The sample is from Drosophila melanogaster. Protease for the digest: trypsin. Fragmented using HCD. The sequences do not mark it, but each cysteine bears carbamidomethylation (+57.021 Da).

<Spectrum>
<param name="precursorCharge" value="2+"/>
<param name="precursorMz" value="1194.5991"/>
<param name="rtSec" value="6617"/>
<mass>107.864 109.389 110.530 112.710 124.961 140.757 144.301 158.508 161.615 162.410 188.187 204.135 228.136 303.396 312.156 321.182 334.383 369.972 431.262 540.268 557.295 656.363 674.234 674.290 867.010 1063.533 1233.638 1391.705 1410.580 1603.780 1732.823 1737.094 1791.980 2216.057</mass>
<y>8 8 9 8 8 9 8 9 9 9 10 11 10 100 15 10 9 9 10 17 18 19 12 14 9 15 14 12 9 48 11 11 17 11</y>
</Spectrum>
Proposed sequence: VTELNVEPDGTGLSCSLANNIGK (confidence 0.90)
PTMs: only the fixed ones
Monoisotopic mass: 2387.1639 Da
Precursor mass error: +8.3 ppm
Share of listed intensity explained: 38%
Backbone bonds with an ion: 8 of 22
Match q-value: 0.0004
Protein: Peroxiredoxin-5 (Prx5, Q960M4)
Neutral mass: 2387.184 Da
Assignments: 204.135 y2+; 431.262 y4+; 1063.533 y10+; 1233.638 y12+; 1391.705 y14+; 1603.780 y16+; 1732.823 y17+; 557.295 b5+; 656.363 b6+; 312.156 b3-H2O+; 540.268 b5-NH3+